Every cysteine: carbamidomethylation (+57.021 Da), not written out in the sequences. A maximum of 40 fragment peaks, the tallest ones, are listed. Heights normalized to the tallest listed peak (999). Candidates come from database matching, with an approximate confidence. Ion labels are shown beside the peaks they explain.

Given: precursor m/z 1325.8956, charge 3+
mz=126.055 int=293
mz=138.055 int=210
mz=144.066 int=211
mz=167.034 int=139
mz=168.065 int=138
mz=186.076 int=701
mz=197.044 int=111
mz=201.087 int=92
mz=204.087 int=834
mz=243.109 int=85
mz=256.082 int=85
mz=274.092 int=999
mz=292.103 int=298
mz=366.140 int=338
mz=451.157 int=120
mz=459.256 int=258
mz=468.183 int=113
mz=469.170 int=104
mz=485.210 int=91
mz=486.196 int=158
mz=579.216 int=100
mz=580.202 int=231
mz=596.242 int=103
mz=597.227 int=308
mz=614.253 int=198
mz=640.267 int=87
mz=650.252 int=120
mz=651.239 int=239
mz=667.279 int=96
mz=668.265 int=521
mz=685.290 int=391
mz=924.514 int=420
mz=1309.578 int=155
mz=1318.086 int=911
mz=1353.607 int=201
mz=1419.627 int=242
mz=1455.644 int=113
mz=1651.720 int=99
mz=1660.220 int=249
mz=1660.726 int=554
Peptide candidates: not identified
Neutral mass: 3974.665 Da

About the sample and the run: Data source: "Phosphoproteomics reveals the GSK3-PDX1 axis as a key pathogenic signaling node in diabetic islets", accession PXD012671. Organisms in this study: Homo sapiens and Mus musculus. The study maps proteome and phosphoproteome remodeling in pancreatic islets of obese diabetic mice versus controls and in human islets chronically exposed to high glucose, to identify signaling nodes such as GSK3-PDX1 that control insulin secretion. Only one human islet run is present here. The sample: material: pancreatic islets. The protease used was trypsin. Spectra were recorded on Q Exactive using HCD fragmentation.